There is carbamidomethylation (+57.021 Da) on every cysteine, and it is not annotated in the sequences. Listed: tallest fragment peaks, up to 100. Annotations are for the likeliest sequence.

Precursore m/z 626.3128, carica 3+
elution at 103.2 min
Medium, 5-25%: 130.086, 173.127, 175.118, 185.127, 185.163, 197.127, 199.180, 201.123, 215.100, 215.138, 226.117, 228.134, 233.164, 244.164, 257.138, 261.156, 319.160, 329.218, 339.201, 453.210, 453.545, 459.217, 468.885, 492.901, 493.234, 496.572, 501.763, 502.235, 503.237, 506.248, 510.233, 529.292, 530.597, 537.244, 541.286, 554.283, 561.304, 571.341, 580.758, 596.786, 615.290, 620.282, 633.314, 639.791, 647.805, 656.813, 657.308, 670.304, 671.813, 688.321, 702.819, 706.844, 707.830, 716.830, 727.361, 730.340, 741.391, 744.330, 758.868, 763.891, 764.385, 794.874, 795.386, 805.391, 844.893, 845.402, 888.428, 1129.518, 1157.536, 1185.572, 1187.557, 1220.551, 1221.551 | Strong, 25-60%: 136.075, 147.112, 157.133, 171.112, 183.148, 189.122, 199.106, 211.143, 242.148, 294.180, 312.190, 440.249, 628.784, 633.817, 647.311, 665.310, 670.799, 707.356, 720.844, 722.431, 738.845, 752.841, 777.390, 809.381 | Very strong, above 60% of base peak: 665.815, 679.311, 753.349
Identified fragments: 189.122: y2 +IG | 888.428: y15^2+ | 199.106: b2 +TP | 312.190: b3 +L | 440.249: b4 +Q | 554.283: b5 +N | 1220.551: b10 | 679.311: b11^2+ +H | 752.841: b12^2+ +F | 809.381: b13^2+ +L | 844.893: b14^2+ +A | 242.148: y3-18 | 294.180: b3-18 | 670.304: b11-18^2+ | 670.799: b11-17^2+ | 744.330: b12-17^2+ | 171.112: a2 | 339.201: int PLQ | 753.349: b12^2+ M+1 | 845.402: b14^2+ M+1 | 1221.551: b10 M+1
Call: TPLQNKEDFM[Oxidation]HFLAIG (0.99)
PTMs: oxidation on M10; Chemical formula: C85H129N21O25S; Calculated mass: 1875.9189 Da; Bonds covered: 10 of 15; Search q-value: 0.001; Neutral mass: 1875.917 Da; Residues whose order the peaks leave open: K6-M10, I15-G16

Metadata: Organism(s): Mytilus edulis. The digest was prepared with trypsin. Mass spectrometer: Q Exactive.